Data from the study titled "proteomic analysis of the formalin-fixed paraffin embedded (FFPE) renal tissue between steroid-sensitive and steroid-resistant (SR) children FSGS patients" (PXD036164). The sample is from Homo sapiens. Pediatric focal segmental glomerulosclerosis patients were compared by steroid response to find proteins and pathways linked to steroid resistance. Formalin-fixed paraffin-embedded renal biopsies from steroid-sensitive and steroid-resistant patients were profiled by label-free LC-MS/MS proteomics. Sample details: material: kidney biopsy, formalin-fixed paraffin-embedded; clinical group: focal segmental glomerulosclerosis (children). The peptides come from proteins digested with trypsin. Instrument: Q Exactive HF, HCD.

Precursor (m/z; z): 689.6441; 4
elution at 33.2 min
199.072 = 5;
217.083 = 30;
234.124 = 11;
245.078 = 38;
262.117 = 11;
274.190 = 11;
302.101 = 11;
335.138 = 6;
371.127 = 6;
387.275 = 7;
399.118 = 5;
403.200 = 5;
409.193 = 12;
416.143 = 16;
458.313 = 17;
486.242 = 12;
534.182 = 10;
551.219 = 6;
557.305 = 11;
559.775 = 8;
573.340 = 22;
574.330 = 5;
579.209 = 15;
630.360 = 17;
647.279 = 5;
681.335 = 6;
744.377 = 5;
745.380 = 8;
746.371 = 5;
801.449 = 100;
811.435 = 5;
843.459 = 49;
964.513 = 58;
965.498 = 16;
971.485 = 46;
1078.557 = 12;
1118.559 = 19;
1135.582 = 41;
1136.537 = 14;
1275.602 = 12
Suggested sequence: VKPIRPIGIFSGYVENPDKTAANIR (prob. 0.45) or something else (prob. 0.55)
Marked peaks:
y23+++: 843.459
Looks chimeric with: DEGNYLDDALVR [z=2] - b2 245.078, y2 274.190, y3 387.275, b4 416.143, y5 573.340, y7 801.449, y8 964.513, y9 1078.557